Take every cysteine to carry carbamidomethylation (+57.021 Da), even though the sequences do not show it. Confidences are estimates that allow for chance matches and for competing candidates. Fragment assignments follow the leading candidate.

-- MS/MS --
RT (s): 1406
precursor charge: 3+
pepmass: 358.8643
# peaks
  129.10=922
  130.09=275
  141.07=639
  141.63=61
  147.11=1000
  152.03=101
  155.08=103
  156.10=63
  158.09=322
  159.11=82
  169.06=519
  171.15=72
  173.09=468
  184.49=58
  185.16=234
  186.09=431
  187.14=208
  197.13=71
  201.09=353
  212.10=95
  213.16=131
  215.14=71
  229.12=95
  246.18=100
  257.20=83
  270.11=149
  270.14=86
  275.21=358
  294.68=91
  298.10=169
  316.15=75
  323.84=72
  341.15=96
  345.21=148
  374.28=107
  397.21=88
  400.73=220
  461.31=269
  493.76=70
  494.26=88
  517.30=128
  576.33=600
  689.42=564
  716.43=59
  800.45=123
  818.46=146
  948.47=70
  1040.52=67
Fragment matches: 147.11 (y1+); 129.10 (y1-H2O+); 576.33 (y5+); 689.42 (y6+); 169.06 (b2-NH3+); 173.09 (int. AE-CO); 186.09 (b2+); 275.21 (y2+); 201.09 (int. AE); 158.09 (a2+); 130.09 (y1-NH3+); 461.31 (y4+); 400.73 (y7-H2O++); 345.21 (y6++); 818.46 (y7+); 800.45 (y7-H2O+); 374.28 (y3+); 229.12 (int. LD); 257.20 (y2-H2O+); 316.15 (int. LDS); 493.76 (y9-NH3++)
Proposed sequence: ANAELDSVKK - firm
Modifications: none
Molecular formula: C45H79N13O17
Calculated mass: 1073.5717 Da
Error: -0.6 ppm
Matched intensity: 69%
Bonds covered: 8 of 9
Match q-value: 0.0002
Source protein: Transforming acidic coiled-coil-containing protein 3-like (LOC113498927, A0A7E5W2Z6)
Location: 265-274
Neutral mass: 1073.571 Da

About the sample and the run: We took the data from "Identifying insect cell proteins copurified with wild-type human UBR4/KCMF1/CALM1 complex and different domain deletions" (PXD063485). The origin of the sample is Trichoplusia ni. Digestion: trypsin. MS instrument: Orbitrap Exploris 480 | fragmentation: HCD.